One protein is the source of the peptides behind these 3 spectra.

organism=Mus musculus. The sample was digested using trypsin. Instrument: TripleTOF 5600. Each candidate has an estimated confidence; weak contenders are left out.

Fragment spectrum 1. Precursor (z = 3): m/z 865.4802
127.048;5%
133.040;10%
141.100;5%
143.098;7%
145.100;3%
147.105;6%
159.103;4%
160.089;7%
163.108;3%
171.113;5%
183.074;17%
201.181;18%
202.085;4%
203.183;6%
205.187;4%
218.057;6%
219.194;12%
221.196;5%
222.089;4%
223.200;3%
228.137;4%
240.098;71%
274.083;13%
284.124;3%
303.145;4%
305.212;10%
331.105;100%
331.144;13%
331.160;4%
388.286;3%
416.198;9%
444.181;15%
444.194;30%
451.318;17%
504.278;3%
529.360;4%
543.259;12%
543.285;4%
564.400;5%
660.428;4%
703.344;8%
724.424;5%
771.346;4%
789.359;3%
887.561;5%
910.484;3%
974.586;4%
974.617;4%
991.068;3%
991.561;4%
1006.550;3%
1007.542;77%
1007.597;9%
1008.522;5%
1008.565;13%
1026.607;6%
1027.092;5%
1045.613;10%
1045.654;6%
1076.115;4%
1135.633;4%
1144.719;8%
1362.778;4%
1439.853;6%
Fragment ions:
- 451.32: y1 +K[iTRAQ8plex]
- 564.40: y2 +L
- 724.42: y3 +C[Carbamidomethyl]
- 910.48: y5 +GE
- 1007.54: y6 +P
- 504.28: y6++
- 1439.85: y7 +K[iTRAQ8plex]
- 991.07: y12++
- 1026.61: y13++ +A
- 1076.12: y14++ +V
- 274.08: b2 +[Acetyl]-AC[Carbamidomethyl]
- 331.11: b3 +G
- 444.19: b4 +L
- 543.26: b5 +V
- 416.20: a4
- 171.11: internal GL
- 218.06: internal C[Carbamidomethyl]G
- 284.12: internal PGE
- 331.14: internal C[Carbamidomethyl]GL
- 660.43: internal NLK[iTRAQ8plex]
- 305.21: whole tag
- 991.56: y12++ 13C
Leading candidate: [Acetyl]-AC[Carbamidomethyl]GLVASNLNLK[iTRAQ8plex]PGEC[Carbamidomethyl]LK[iTRAQ8plex], 0.99

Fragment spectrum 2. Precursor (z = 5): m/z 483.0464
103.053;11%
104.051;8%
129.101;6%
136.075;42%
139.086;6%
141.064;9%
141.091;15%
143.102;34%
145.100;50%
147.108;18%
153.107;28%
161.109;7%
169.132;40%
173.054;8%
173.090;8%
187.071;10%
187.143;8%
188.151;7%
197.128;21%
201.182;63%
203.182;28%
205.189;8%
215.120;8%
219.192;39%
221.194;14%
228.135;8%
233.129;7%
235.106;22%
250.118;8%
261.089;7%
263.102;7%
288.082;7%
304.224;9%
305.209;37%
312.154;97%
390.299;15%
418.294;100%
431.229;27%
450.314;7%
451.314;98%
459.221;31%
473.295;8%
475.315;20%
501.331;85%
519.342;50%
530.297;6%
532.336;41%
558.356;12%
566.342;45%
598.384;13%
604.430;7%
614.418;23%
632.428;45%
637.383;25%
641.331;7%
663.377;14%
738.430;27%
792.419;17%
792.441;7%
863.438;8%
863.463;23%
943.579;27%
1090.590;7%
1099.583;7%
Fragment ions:
- 451.31: y1 +K[iTRAQ8plex]
- 598.38: y2 +F
- 418.29: b1 +[iTRAQ8plex]-L
- 532.34: b2 +N
- 663.38: b3 +M
- 792.42: b4 +E
- 863.46: b5 +A
- 1090.59: b7 +IN
- 390.30: a1
- 288.08: internal DGD
- 104.05: Imm-M
- 136.08: Imm-Y
- 305.21: whole tag
Leading candidate: [iTRAQ8plex]-LNMEAINYMAADGDFK[iTRAQ8plex], 0.99

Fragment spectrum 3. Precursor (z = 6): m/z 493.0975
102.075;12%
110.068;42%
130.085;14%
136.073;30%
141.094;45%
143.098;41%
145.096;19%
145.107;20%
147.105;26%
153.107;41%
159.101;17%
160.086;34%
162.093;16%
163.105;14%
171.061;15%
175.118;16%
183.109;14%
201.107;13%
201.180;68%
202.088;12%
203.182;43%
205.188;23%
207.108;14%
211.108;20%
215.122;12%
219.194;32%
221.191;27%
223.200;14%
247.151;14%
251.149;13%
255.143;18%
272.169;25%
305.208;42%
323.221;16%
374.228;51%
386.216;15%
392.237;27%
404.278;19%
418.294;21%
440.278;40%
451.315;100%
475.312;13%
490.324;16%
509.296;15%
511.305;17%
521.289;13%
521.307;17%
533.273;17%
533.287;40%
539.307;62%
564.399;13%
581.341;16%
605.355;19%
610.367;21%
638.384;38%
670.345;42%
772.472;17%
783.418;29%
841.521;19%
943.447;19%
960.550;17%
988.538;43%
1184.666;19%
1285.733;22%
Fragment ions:
- 175.12: y1 +R
- 272.17: y2 +P
- 386.22: y3 +N
- 533.29: y4 +F
- 670.35: y5 +H
- 783.42: y6 +L
- 943.45: y7 +C[Carbamidomethyl]
- 392.24: b1 +[iTRAQ8plex]-S
- 539.31: b2 +F
- 638.38: b3 +V
- 255.14: y2-NH3
- 521.31: b2-H2O
- 511.31: a2
- 605.36: internal GK[iTRAQ8plex]D
- 110.07: Imm-H
- 305.21: whole tag
Leading candidate: [iTRAQ8plex]-SFVLNLGK[iTRAQ8plex]DSNNLC[Carbamidomethyl]LHFNPR, 0.99

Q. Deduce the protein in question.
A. Galectin-1 (Lgals1, P16045).

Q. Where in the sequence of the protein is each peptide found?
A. ACGLVASNLNLKPGECLK (2-19), SFVLNLGKDSNNLCLHFNPR (30-49), LNMEAINYMAADGDFK (113-128).

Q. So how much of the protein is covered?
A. In residues: 54 of 135, or 40%.